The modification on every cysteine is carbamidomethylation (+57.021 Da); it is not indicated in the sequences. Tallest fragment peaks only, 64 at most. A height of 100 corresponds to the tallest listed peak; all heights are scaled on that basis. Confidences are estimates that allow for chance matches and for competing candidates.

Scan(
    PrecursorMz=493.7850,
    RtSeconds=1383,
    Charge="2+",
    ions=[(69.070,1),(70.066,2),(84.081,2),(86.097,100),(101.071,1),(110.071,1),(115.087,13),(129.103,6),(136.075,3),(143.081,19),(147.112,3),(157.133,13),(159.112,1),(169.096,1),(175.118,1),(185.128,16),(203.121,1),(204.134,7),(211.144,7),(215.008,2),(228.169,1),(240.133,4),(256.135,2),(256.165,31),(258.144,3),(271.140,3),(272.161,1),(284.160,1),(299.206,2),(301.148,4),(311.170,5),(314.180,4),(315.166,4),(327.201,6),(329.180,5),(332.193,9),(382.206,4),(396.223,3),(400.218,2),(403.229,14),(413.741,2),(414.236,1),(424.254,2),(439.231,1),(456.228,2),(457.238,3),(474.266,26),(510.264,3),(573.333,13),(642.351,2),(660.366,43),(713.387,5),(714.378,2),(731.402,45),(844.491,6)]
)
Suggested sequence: AAIASVAAQGK
How sure: secure
Mods: none
Theoretical neutral mass: 985.5556 Da
Intensity explained: 90%
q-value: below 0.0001
Observed mass: 985.555 Da
Peak identities:
mz,ion
84.08,imm K-NH3
86.10,imm L/I
101.07,imm Q
115.09,a2
129.10,y1-H2O
143.08,b2
147.11,y1
157.13,int(AI-CO)
185.13,int(AI)
204.13,y2
228.17,a3
240.13,int(ASV-H2O)
256.17,b3
258.14,int(ASV)
271.14,int(AAQ)
272.16,int(IAS)
299.21,a4
314.18,y3-H2O
315.17,y3-NH3
327.20,b4
329.18,int(ASVA)
332.19,y3
396.22,b5-H2O
403.23,y4
413.74,y9-H2O++
414.24,b5
457.24,y5-NH3
474.27,y5
573.33,y6
642.35,y7-H2O
660.37,y7
713.39,y8-H2O
714.38,y8-NH3
731.40,y8
844.49,y9

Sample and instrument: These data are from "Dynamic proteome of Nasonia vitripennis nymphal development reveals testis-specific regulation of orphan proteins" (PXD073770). The sample under study is from Nasonia vitripennis. Digestion enzyme: trypsin. The spectra were recorded on Q Exactive HF.